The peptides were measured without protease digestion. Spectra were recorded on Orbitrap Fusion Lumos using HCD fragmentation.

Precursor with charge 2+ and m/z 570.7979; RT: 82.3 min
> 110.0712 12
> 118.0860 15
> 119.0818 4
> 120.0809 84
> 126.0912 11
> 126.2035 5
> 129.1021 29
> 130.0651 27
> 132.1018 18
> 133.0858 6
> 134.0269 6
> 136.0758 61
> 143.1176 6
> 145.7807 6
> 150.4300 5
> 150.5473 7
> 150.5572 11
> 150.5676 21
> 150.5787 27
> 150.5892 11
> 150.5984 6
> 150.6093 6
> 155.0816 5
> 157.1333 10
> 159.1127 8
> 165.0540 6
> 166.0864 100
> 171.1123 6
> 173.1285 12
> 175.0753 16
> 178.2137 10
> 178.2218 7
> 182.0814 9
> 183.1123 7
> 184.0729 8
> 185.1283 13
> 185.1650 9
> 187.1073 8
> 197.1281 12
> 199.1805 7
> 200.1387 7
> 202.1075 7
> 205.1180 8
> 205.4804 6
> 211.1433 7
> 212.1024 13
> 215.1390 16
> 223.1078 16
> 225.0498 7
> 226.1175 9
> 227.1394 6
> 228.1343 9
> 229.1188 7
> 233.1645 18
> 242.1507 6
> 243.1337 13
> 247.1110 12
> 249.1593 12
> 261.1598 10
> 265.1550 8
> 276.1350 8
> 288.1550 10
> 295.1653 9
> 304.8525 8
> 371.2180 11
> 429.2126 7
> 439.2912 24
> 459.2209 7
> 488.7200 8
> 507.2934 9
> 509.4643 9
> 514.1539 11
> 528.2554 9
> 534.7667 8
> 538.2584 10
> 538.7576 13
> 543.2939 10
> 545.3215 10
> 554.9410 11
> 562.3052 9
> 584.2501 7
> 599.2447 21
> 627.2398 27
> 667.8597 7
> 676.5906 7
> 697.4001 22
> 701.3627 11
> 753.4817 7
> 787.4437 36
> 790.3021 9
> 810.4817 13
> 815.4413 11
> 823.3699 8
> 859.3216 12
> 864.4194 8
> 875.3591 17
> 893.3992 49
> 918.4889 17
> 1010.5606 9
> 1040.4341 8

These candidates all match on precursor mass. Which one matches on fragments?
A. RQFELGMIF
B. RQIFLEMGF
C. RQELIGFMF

Option B: RQIFLEMGF. b and y ions matched in the spectrum: 1 for A, 5 for B and 2 for C.

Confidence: 90%
Fragment ions:
120.0809  Imm-F
166.0864  y1
223.1078  y2
545.3215  b4
787.4437  b6
918.4889  b7